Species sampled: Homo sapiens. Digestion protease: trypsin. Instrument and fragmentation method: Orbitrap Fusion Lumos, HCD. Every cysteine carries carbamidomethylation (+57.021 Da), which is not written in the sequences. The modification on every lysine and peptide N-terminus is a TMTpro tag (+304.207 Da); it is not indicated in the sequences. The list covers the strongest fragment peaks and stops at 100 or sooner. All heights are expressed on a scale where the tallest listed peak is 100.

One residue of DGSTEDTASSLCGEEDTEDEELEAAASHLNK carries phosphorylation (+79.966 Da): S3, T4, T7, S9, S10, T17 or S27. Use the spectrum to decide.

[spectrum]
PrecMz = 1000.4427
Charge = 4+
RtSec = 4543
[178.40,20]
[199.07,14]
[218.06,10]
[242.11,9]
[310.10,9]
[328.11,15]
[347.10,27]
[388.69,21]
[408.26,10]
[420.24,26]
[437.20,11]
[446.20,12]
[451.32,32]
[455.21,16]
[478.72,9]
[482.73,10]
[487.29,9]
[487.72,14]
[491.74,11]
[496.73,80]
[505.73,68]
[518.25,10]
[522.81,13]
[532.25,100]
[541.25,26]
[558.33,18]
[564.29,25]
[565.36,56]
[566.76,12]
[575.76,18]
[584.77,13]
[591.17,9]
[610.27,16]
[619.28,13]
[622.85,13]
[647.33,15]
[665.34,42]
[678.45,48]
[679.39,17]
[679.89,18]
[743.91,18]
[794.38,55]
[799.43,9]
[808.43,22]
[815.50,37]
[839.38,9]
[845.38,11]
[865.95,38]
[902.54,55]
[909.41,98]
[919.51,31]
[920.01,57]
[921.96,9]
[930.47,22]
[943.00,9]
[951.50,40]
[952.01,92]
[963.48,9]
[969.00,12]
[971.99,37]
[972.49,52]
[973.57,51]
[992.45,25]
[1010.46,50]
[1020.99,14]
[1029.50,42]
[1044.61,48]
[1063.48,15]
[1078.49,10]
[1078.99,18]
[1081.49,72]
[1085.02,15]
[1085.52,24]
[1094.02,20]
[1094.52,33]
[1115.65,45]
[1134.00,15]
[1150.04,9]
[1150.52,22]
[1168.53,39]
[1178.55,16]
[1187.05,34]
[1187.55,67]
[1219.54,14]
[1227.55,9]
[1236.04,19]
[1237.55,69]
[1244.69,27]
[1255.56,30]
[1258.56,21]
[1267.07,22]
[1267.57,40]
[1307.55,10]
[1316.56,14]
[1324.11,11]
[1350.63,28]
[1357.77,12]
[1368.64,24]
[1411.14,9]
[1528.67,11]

The site is T17, that is, DGSTEDTASSLCGEEDT[Phospho]EDEELEAAASHLNK. There is a fit between y19++ at 1236.04, b10 at 1255.56 and b11 at 1368.64 and T17, and none between y19++ at 1236.04, b10 at 1255.56 and b11 at 1368.64 and S10. A fit to b9 at 1168.53, b10 at 1255.56 and b11 at 1368.64 is obtained with T17 and not with S9. The site that agrees with b7 at 1010.46, b8 at 1081.49 and b9 at 1168.53 is T17 and not T7.

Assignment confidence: confident, 99%
Ions assigned: b6 = 909.41, b8 = 1081.49, b10-H2O = 1237.55, y19-H3PO4++ M+1 = 1187.55, y2 = 565.36, b5 = 794.38, y5 = 902.54, y15-H3PO4++ M+1 = 972.49, y6 = 973.57, b7 = 1010.46, y7 = 1044.61, y3 = 678.45, y8 = 1115.65, b4 = 665.34, y16-H3PO4++ = 1029.50, y20-H3PO4++ M+1 = 1267.57, b9 = 1168.53, y13++ = 865.95, y4 = 815.50, y15-H3PO4++ = 971.99, y19-H3PO4++ = 1187.05, y17-H3PO4++ M+1 = 1094.52, y1 = 451.32, b10 = 1255.56, b11-H2O = 1350.63, y9 = 1244.69, int(CGE) = 347.10, b1 = 420.24, b3 = 564.29, b7-H2O = 992.45, b11 = 1368.64, b9-H2O = 1150.52, y12++ = 808.43, y20-H3PO4++ = 1267.07, y14++ = 930.47, y17-H3PO4++ = 1094.02, y19++ = 1236.04, y16++ M+1 = 1078.99, y8++ = 558.33, y10++ M+1 = 679.89, y11++ = 743.91, y10++ = 679.39, b4-H2O = 647.33, y17-H2O++ = 1134.00, b8-H2O = 1063.48, y7++ = 522.81, y9++ = 622.85, y10 = 1357.77, b12 = 1528.67, y16++ = 1078.49, int(CG) = 218.06, y4++ = 408.26, y20-NH3++ = 1307.55, y6++ = 487.29, y12-H2O++ = 799.43